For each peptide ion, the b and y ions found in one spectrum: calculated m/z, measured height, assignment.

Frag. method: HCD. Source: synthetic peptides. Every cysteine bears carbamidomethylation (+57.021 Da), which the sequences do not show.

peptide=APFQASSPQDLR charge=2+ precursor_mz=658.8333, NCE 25
288.203 = 1000 "y2"
623.315 = 940 "y11++"
802.405 = 912 "y7"
873.442 = 896 "y8"
444.224 = 596 "b4"
628.341 = 560 "y5"
515.261 = 429 "b5"
169.097 = 423 "b2"
715.373 = 382 "y6"
1001.501 = 364 "y9"
1148.569 = 308 "y10"
1029.464 = 289 "b10"
316.166 = 274 "b3"
574.788 = 255 "y10++"
689.325 = 129 "b7"
602.293 = 119 "b6"
175.119 = 108 "y1"
501.254 = 79 "y9++"
403.230 = 53 "y3"
1142.548 = 21 "b11"
531.289 = 19 "y4"
914.437 = 16 "b9"
1245.622 = 6 "y11"
358.190 = 5 "y6++"

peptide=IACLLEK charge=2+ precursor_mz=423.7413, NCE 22
733.391 = 1000 "y6"
662.354 = 968 "y5"
185.128 = 339 "b2"
502.324 = 87 "y4"
345.159 = 72 "b3"
331.681 = 62 "y5++"
389.239 = 56 "y3"
147.113 = 45 "y1"
276.155 = 45 "y2"
458.243 = 31 "b4"
367.199 = 23 "y6++"
700.370 = 13 "b6"
571.327 = 13 "b5"

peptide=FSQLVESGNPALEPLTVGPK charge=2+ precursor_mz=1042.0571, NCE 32
711.440 = 1000 "y7"
1121.656 = 616 "y11"
363.166 = 562 "b3"
301.187 = 415 "y3"
476.250 = 404 "b4"
501.303 = 238 "y5"
400.255 = 200 "y4"
840.483 = 199 "y8"
575.319 = 148 "b5"
1508.796 = 137 "y15"
1379.753 = 131 "y14"
953.567 = 116 "y9"
244.166 = 88 "y2"
1024.604 = 80 "y10"
1292.721 = 77 "y13"
235.108 = 76 "b2"
704.361 = 62 "b6"
1235.699 = 62 "y12"
1607.864 = 39 "y16"
147.113 = 32 "y1"
561.332 = 24 "y11++"
791.393 = 23 "b7"
962.458 = 22 "b9"

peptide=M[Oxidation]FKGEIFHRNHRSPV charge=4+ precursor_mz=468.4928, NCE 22
575.305 = 1000 "y9++"
575.310 = 1000 "y14+++"
501.771 = 723 "y8++"
421.567 = 353 "y10+++"
483.588 = 308 "y12+++"
609.270 = 281 "b5"
383.872 = 259 "y9+++"
526.287 = 243 "y13+++"
722.354 = 150 "b6"
433.241 = 93 "y7++"
334.850 = 88 "y8+++"
631.847 = 85 "y10++"
523.933 = 61 "b12+++"
305.139 = 51 "b5++"
724.879 = 51 "y12++"
552.944 = 46 "b13+++"
435.215 = 44 "b7++"
471.900 = 37 "b11+++"
215.139 = 31 "y2"
361.681 = 31 "b6++"
388.199 = 27 "b9+++"
503.744 = 25 "b8++"
426.213 = 21 "b10+++"
295.111 = 21 "b2"
118.086 = 18 "y1"
302.171 = 13 "y3"
298.169 = 13 "y5++"